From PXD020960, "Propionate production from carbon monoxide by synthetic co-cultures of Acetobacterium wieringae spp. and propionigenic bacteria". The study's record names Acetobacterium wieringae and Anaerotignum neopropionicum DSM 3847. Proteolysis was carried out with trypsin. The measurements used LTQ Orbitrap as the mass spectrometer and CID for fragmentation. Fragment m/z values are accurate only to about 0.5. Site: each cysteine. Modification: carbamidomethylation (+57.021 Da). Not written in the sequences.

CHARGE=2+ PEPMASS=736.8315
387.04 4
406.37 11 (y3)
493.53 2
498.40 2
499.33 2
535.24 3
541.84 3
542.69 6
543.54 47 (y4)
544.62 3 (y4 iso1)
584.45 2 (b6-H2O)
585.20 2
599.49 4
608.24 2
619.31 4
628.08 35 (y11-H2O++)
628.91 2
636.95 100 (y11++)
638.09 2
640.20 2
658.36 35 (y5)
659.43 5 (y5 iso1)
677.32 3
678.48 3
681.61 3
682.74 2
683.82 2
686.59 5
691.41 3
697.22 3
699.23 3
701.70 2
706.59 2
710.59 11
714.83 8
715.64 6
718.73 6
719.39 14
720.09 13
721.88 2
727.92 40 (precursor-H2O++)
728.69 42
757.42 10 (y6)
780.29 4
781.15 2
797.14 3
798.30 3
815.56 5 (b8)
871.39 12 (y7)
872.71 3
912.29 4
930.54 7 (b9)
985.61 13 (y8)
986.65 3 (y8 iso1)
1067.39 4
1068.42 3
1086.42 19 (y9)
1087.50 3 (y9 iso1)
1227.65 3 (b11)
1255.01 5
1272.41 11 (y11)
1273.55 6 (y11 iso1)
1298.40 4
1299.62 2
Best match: TVGETNNVDHCAR
Estimated probability: 0.99
Not ruled out: -
Mods: only the fixed ones
Formula: C57H93N21O23S
Theoretical neutral mass: 1471.6474 Da
Matched intensity: 64%
Cleavages seen: 9 of 12
Source protein: Formate dehydrogenase subunit alpha (fdhF, A0A1F2PKE7)
Location: 335-347
Protein's organism: Acetobacterium wieringae
Order not fixed by the main ion series: T1-V2, G3-E4, A12-R13